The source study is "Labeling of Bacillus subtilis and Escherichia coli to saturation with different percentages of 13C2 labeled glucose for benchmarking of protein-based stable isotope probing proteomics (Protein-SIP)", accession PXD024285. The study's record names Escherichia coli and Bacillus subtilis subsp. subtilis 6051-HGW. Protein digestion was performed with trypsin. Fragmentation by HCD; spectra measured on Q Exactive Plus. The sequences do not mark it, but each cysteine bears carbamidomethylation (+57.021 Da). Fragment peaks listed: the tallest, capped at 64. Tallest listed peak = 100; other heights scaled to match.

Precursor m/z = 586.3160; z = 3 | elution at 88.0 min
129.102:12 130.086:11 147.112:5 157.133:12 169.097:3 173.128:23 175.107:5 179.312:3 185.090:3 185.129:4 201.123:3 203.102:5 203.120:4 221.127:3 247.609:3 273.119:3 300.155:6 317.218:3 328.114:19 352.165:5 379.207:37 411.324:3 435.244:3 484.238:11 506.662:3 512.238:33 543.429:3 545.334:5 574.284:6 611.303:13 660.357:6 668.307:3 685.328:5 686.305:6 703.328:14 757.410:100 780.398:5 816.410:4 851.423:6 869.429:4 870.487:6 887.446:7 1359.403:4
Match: TTTGNVELAIPDDLAVK (firm, 99%)
Mods: none
Chemical formula: C76H129N19O28
Monoisotopic mass: 1755.9254 Da
Bonds covered: 10 of 16
Species: Bacillus subtilis
Fragment matches:
757.410  y7+
379.207  y7++
512.238  int PDDLA
328.114  int PDD
703.328  b7+
611.303  int PDDLAV
157.133  int LA-CO
129.102  y1-H2O+
130.086  y1-NH3+
887.446  b9+
574.284  b6+
660.357  y6+
870.487  y8+
686.305  b7-NH3+
300.155  int DLA
147.112  y1+
545.334  y5+
175.107  a2+
203.102  b2+
869.429  b9-H2O+
185.129  int LA
816.410  b8+
185.090  b2-H2O+
317.218  y3+
273.119  int TGN